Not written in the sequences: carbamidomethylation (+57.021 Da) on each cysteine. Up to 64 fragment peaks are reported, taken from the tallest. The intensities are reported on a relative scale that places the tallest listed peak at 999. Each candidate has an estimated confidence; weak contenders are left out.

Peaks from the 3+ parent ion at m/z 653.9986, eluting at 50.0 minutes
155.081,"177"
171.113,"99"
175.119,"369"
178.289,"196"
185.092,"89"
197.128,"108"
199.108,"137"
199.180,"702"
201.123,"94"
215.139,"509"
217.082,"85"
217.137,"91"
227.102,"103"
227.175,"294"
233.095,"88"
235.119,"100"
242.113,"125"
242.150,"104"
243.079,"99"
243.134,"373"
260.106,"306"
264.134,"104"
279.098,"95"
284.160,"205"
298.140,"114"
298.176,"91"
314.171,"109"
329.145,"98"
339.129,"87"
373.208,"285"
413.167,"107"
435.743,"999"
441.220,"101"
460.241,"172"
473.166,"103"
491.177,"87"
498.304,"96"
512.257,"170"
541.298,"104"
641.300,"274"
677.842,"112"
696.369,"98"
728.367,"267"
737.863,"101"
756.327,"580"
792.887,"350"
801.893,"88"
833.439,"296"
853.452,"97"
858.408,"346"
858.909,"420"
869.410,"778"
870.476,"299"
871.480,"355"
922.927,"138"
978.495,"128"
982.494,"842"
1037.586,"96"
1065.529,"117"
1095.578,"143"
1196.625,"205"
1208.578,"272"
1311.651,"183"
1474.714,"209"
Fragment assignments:
y8+ 982.494
y7+ 869.410
a2+ 199.180
y6+ 756.327
int. TI 215.139
y14-H2O++ isotope 858.909
y1+ 175.119
y13-H2O++ 792.887
y14-H2O++ 858.408
int. MQ 260.106
b2+ 227.175
y5+ 641.300
y12+ 1474.714
y10+ 1196.625
y11+ 1311.651
y4+ 512.257
y9+ 1095.578
b8+ 978.495
int. TI-H2O 197.128
y12++ 737.863
y3+ 441.220
int. YD 279.098
y13++ 801.893
int. DT 217.082
Best hit: LLMQYDTIIIDEAHER
Est. probability: 99%
Modifications: none; Calculated mass: 1958.9772 Da; Mass error: -1.6 ppm; Cleavages seen: 13 of 15; Order taken from the database: H14-E15

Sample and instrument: The sample material stems from Escherichia coli. The study develops and validates false-discovery-rate estimation for protein-protein interactions identified by crosslinking mass spectrometry in E. coli. In this dataset, complexes affinity-purified from E. coli K12 strains with endogenously SPA-tagged RpoB, NusG or YacL were crosslinked with the photoactivatable crosslinker sulfo-SDA. Crosslinked peptides were separated by size exclusion and acquired per fraction in duplicate injections to map the binding site of YacL on RNA polymerase. Protein cleavage by trypsin. Measurements were performed with Orbitrap Fusion Lumos as the instrument.